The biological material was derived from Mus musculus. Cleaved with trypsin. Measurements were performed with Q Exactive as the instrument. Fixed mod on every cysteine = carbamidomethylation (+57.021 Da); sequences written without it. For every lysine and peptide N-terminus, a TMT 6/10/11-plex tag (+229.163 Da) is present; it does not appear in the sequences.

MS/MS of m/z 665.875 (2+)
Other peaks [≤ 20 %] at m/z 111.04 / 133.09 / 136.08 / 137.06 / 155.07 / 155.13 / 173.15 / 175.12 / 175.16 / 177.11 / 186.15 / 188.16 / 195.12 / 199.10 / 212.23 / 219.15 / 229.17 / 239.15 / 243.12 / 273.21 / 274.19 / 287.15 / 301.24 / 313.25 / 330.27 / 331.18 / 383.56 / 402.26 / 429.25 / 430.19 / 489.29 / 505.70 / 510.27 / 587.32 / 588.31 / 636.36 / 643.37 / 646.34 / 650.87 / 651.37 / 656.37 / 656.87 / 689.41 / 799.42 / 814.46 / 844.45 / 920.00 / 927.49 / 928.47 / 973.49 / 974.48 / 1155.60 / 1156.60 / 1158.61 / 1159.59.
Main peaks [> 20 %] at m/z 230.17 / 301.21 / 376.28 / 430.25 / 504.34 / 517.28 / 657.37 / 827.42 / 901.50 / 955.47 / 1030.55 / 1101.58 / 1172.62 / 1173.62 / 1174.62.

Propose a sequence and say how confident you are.
AESFYQK
Est. probability: 95%

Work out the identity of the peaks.
136.08 → Y immonium
230.17 → whole tag
273.21 → a1
301.21 → b1
376.28 → y1
402.26 → a2
430.25 → b2
489.29 → a3
504.34 → y2
517.28 → b3
646.34 → b4-H2O
656.87 → parent-H2O 2+
657.37 → parent-NH3 2+
799.42 → a5
814.46 → y4
827.42 → b5
901.50 → y5
955.47 → b6
1030.55 → y6